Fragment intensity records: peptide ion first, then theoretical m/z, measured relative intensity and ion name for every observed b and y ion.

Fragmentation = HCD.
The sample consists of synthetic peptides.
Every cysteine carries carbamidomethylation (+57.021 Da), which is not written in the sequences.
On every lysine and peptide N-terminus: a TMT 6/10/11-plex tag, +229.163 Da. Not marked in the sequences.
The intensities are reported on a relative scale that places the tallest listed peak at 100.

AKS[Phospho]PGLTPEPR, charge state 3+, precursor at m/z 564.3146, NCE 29
866.473, 35 (y8)
769.420, 3 (y7)
712.399, 1 (y6)
710.386, 48 (b9^2)
645.865, 1 (b8^2)
599.315, 5 (y5)
597.338, 4 (b7^2)
546.815, 11 (b6^2)
498.267, 5 (y4)
490.273, 5 (b5^2)
433.740, 1 (y8^2)
413.235, 19 (b3^2)
329.736, 5 (b2^2)
301.207, 2 (b1)
272.172, 100 (y2)
175.119, 10 (y1)

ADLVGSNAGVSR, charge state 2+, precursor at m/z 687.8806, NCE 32
1200.642, 14 (b11)
1113.610, 15 (b10)
1074.554, 29 (y11)
1014.542, 29 (b9)
959.527, 73 (y10)
957.520, 12 (b8)
886.483, 14 (b7)
846.443, 31 (y9)
772.440, 9 (b6)
747.374, 45 (y8)
690.353, 7 (y7)
685.408, 12 (b5)
628.387, 40 (b4)
603.321, 4 (y6)
529.318, 34 (b3)
489.278, 6 (y5)
418.241, 6 (y4)
416.234, 100 (b2)
361.219, 2 (y3)
301.207, 24 (b1)
262.151, 5 (y2)
175.119, 30 (y1)

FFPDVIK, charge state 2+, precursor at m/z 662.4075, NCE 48
947.576, 2 (y6)
835.455, 3 (b5)
800.508, 12 (y5)
736.387, 28 (b4)
703.455, 5 (y4)
588.428, 18 (y3)
524.307, 21 (b2)
489.360, 21 (y2)
377.239, 100 (b1)
376.276, 60 (y1)

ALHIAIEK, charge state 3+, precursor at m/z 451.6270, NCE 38
802.524, 4 (y5)
689.440, 47 (y4)
618.402, 36 (y3)
551.350, 89 (b3)
505.318, 51 (y2)
470.295, 2 (y6^2)
414.291, 100 (b2)
376.276, 59 (y1)
368.239, 9 (b5^2)
332.721, 10 (b4^2)
301.207, 22 (b1)
276.179, 68 (b3^2)

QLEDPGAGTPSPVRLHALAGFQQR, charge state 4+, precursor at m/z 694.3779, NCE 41
1140.627, 11 (y10)
1027.543, 15 (y9)
997.515, 10 (b8)
982.035, 6 (y19^2)
953.524, 6 (y18^2)
940.494, 7 (b7)
918.005, 8 (y17^2)
890.484, 17 (y8)
889.495, 3 (y16^2)
869.457, 32 (b6)
867.464, 5 (b23^3)
838.971, 56 (y15^2)
819.447, 15 (y7)
790.444, 14 (y14^2)
746.928, 21 (y13^2)
715.382, 100 (b4)
706.363, 17 (y6)
635.326, 9 (y5)
600.355, 19 (b3)
471.313, 15 (b2)
358.229, 20 (b1)
303.178, 2 (y2)
175.119, 13 (y1)
120.081, 6 (imm(F))

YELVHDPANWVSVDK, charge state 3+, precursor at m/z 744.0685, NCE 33
1268.647, 2 (b9)
1244.684, 6 (y9)
1154.604, 2 (b8)
1147.631, 2 (y8)
1076.594, 8 (y7)
986.514, 36 (b6)
962.551, 11 (y6)
871.488, 11 (b5)
820.917, 1 (b12^2)
776.472, 39 (y5)
748.888, 1 (y11^2)
734.429, 43 (b4)
727.867, 24 (b10^2)
677.403, 100 (y4)
634.827, 51 (b9^2)
622.845, 4 (y9^2)
590.371, 18 (y3)
577.806, 21 (b8^2)
542.287, 13 (b7^2)
522.276, 12 (b2)
493.761, 69 (b6^2)
491.303, 27 (y2)
436.247, 12 (b5^2)
393.234, 3 (b1)
376.276, 36 (y1)

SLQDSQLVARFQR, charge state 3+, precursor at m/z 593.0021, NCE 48
1001.547, 4 (b7)
888.462, 12 (b6)
677.384, 3 (y5)
673.372, 90 (b4)
558.345, 48 (b3)
552.817, 13 (y9^2)
450.246, 23 (y3)
445.272, 2 (y7^2)
430.286, 98 (b2)
388.730, 3 (y6^2)
317.202, 100 (b1)
303.178, 13 (y2)
175.119, 88 (y1)

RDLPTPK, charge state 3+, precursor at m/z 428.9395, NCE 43
812.483, 1 (b5)
671.429, 5 (y4)
614.382, 4 (b3)
574.376, 5 (y3)
501.298, 13 (b2)
473.328, 84 (y2)
455.271, 1 (b6^2)
406.745, 4 (b5^2)
386.271, 7 (b1)
376.276, 52 (y1)
356.221, 13 (b4^2)
307.695, 10 (b3^2)
251.153, 100 (b2^2)
237.168, 13 (y2^2)
193.639, 14 (b1^2)

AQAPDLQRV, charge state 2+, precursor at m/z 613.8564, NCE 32
825.467, 9 (b6)
727.410, 9 (y6)
712.383, 64 (b5)
555.317, 36 (b8^2)
515.330, 100 (y4)
500.303, 36 (b3)
429.266, 18 (b2)
301.207, 27 (b1)

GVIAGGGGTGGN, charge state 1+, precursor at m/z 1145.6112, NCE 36
1013.558, 3 (b11)
956.536, 4 (b10)
899.515, 6 (b9)
798.467, 10 (b8)
741.446, 12 (b7)
684.424, 16 (b6)
647.274, 2 (y9)
627.403, 22 (b5)
576.237, 2 (y8)
570.381, 43 (b4)
519.216, 1 (y7)
499.344, 76 (b3)
462.194, 1 (y6)
405.173, 1 (y5)
386.260, 100 (b2)
348.151, 2 (y4)
287.192, 34 (b1)
247.104, 2 (y3)
190.082, 1 (y2)
133.061, 1 (y1)

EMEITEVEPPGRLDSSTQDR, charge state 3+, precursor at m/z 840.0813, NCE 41
1190.581, 11 (b8)
1172.562, 8 (b19^2)
1061.539, 13 (b7)
962.470, 53 (b6)
921.427, 11 (y8)
833.428, 28 (b5)
808.343, 9 (y7)
778.887, 6 (y14^2)
732.380, 34 (b4)
693.316, 61 (y6)
664.831, 95 (y12^2)
619.296, 90 (b3)
616.305, 6 (y11^2)
606.284, 5 (y5)
519.252, 6 (y4)
490.253, 24 (b2)
359.213, 44 (b1)
290.146, 8 (y2)
175.119, 100 (y1)

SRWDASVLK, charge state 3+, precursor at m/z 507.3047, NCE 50
1031.547, 4 (b7)
932.479, 13 (b6)
845.447, 7 (b5)
774.410, 26 (b4)
746.497, 5 (y5)
675.460, 7 (y4)
659.383, 8 (b3)
588.428, 7 (y3)
489.360, 80 (y2)
473.303, 12 (b2)
466.743, 21 (b6^2)
423.227, 8 (b5^2)
387.708, 86 (b4^2)
376.276, 100 (y1)
317.202, 20 (b1)
237.155, 35 (b2^2)

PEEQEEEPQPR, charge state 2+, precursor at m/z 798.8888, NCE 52
1141.512, 2 (y9)
1100.495, 3 (b7)
971.452, 13 (b6)
884.411, 2 (y7)
842.409, 32 (b5)
755.368, 6 (y6)
713.367, 41 (b4)
626.326, 10 (y5)
585.308, 54 (b3)
497.283, 100 (y4)
456.266, 59 (b2)
400.230, 3 (y3)
327.223, 3 (b1)
272.172, 70 (y2)
175.119, 51 (y1)